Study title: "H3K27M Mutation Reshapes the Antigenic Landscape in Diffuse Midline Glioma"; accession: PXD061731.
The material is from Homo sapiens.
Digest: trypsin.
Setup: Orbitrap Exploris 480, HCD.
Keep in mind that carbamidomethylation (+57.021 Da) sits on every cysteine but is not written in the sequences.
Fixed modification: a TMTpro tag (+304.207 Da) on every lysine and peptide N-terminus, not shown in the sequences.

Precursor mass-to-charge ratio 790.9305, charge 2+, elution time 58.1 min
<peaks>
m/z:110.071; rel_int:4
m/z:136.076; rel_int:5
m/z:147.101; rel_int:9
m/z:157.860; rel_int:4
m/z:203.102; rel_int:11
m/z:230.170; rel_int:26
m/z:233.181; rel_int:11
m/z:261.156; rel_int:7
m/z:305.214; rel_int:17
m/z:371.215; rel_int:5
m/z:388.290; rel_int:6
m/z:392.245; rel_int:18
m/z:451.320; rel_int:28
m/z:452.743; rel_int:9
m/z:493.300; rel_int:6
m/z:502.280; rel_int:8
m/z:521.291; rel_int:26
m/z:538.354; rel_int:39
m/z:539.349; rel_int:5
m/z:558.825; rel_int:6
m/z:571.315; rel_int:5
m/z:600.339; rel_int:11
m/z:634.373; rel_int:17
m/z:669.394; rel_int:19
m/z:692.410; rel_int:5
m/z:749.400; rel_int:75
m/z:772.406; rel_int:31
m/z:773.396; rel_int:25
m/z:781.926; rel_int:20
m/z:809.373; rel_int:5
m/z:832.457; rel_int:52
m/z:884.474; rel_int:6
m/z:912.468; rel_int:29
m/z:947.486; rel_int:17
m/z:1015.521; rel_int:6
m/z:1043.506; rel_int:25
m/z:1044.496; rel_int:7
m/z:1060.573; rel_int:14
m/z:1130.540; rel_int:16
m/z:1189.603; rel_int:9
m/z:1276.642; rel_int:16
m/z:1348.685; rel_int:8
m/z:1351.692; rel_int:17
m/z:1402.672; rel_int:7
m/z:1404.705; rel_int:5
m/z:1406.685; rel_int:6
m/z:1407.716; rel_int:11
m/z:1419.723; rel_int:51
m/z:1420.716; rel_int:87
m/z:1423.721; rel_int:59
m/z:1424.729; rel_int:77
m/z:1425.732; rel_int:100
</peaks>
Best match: SELDFM(+15.99)SK (99%)
Modifications: oxidation on M6 | Elemental formula: C57[13C]14H115N11[15N]4O22S | Monoisotopic mass: 1579.8413 Da | Mass error: +3.3 ppm | Cleavages seen: 6 of 7 | Protein match: Titin (TTN, Q8WZ42) | Position in protein: 33147-33154 | Taxon: Homo sapiens | Observed mass: 1579.846 Da
Fragment assignments:
<peaks>
m/z:110.071; rel_int:4; label:?
m/z:136.076; rel_int:5; label:?
m/z:147.101; rel_int:9; label:?
m/z:157.860; rel_int:4; label:?
m/z:203.102; rel_int:11; label:?
m/z:230.170; rel_int:26; label:?
m/z:233.181; rel_int:11; label:?
m/z:261.156; rel_int:7; label:?
m/z:305.214; rel_int:17; label:whole tag
m/z:371.215; rel_int:5; label:?
m/z:388.290; rel_int:6; label:?
m/z:392.245; rel_int:18; label:b1
m/z:451.320; rel_int:28; label:y1
m/z:452.743; rel_int:9; label:?
m/z:493.300; rel_int:6; label:a2
m/z:502.280; rel_int:8; label:?
m/z:521.291; rel_int:26; label:b2
m/z:538.354; rel_int:39; label:y2
m/z:539.349; rel_int:5; label:y2 iso1
m/z:558.825; rel_int:6; label:?
m/z:571.315; rel_int:5; label:?
m/z:600.339; rel_int:11; label:?
m/z:634.373; rel_int:17; label:b3
m/z:669.394; rel_int:19; label:?
m/z:692.410; rel_int:5; label:?
m/z:749.400; rel_int:75; label:b4
m/z:772.406; rel_int:31; label:?
m/z:773.396; rel_int:25; label:?
m/z:781.926; rel_int:20; label:precursor-18^2
m/z:809.373; rel_int:5; label:?
m/z:832.457; rel_int:52; label:y4
m/z:884.474; rel_int:6; label:?
m/z:912.468; rel_int:29; label:?
m/z:947.486; rel_int:17; label:y5
m/z:1015.521; rel_int:6; label:a6
m/z:1043.506; rel_int:25; label:b6
m/z:1044.496; rel_int:7; label:b6 iso1
m/z:1060.573; rel_int:14; label:y6
m/z:1130.540; rel_int:16; label:b7
m/z:1189.603; rel_int:9; label:y7
m/z:1276.642; rel_int:16; label:?
m/z:1348.685; rel_int:8; label:?
m/z:1351.692; rel_int:17; label:?
m/z:1402.672; rel_int:7; label:?
m/z:1404.705; rel_int:5; label:?
m/z:1406.685; rel_int:6; label:?
m/z:1407.716; rel_int:11; label:?
m/z:1419.723; rel_int:51; label:?
m/z:1420.716; rel_int:87; label:?
m/z:1423.721; rel_int:59; label:?
m/z:1424.729; rel_int:77; label:?
m/z:1425.732; rel_int:100; label:?
</peaks>